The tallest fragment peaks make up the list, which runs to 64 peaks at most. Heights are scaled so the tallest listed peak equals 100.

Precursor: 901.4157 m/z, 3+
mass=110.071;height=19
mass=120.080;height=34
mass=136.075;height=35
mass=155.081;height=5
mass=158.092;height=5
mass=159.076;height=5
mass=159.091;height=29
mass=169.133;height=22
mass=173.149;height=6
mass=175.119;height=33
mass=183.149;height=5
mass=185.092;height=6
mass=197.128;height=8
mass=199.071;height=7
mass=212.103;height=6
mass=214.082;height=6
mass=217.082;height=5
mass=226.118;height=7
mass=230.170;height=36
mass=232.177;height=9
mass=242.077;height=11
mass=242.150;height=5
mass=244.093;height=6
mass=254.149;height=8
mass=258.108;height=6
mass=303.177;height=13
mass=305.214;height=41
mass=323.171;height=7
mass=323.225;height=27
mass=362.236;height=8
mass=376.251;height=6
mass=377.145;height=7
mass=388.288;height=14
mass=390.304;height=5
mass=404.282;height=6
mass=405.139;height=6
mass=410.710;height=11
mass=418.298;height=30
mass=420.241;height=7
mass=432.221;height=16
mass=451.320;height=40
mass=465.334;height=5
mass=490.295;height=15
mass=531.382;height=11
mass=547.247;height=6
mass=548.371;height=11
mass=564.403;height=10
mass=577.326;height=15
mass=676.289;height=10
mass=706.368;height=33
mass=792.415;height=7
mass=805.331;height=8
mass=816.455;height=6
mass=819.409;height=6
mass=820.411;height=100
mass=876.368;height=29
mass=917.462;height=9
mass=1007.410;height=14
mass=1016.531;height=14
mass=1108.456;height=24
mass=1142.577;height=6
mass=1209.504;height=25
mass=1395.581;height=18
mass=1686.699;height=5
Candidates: {"[+304.2071]-GQSENPVGSFWTTMAEEDEQR": "99%"}
Modifications: a TMTpro tag on the N-terminus
Calculated monoisotopic mass: 2701.2251 Da
Precursor error: +0.1 ppm
Explained intensity: 61%
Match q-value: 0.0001
Protein's organism: Mus musculus
Measured neutral mass: 2701.225 Da
Peaks accounted for:
mass=110.071;height=19 <?>
mass=120.080;height=34 <Imm-F>
mass=136.075;height=35 <?>
mass=155.081;height=5 <?>
mass=158.092;height=5 <y1-NH3>
mass=159.076;height=5 <?>
mass=159.091;height=29 <Imm-W>
mass=169.133;height=22 <internal-PV-CO>
mass=173.149;height=6 <?>
mass=175.119;height=33 <y1>
mass=183.149;height=5 <?>
mass=185.092;height=6 <?>
mass=197.128;height=8 <internal-PV>
mass=199.071;height=7 <internal-SE-H2O>
mass=212.103;height=6 <internal-NP>
mass=214.082;height=6 <?>
mass=217.082;height=5 <internal-SE>
mass=226.118;height=7 <?>
mass=230.170;height=36 <?>
mass=232.177;height=9 <?>
mass=242.077;height=11 <?>
mass=242.150;height=5 <?>
mass=244.093;height=6 <internal-EN>
mass=254.149;height=8 <internal-PVG>
mass=258.108;height=6 <internal-EQ>
mass=303.177;height=13 <y2>
mass=305.214;height=41 <cleaved tag>
mass=323.171;height=7 <?>
mass=323.225;height=27 <?>
mass=362.236;height=8 <b1>
mass=376.251;height=6 <?>
mass=377.145;height=7 <?>
mass=388.288;height=14 <?>
mass=390.304;height=5 <?>
mass=404.282;height=6 <?>
mass=405.139;height=6 <?>
mass=410.710;height=11 <?>
mass=418.298;height=30 <?>
mass=420.241;height=7 <?>
mass=432.221;height=16 <y3>
mass=451.320;height=40 <?>
mass=465.334;height=5 <?>
mass=490.295;height=15 <b2>
mass=531.382;height=11 <?>
mass=547.247;height=6 <y4>
mass=548.371;height=11 <?>
mass=564.403;height=10 <?>
mass=577.326;height=15 <b3>
mass=676.289;height=10 <y5>
mass=706.368;height=33 <b4>
mass=792.415;height=7 <a5>
mass=805.331;height=8 <y6>
mass=816.455;height=6 <?>
mass=819.409;height=6 <?>
mass=820.411;height=100 <b5>
mass=876.368;height=29 <y7>
mass=917.462;height=9 <b6>
mass=1007.410;height=14 <y8>
mass=1016.531;height=14 <b7>
mass=1108.456;height=24 <y9>
mass=1142.577;height=6 <b9-H2O>
mass=1209.504;height=25 <y10>
mass=1395.581;height=18 <y11>
mass=1686.699;height=5 <y14>

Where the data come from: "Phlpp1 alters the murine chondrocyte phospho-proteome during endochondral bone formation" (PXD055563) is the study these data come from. Sample organism: Mus musculus. Experimental condition: material: chondrocytes; extract: total protein (unenriched); fraction: 07. The peptides come from proteins digested with trypsin. MS/MS acquired on Orbitrap Fusion Lumos.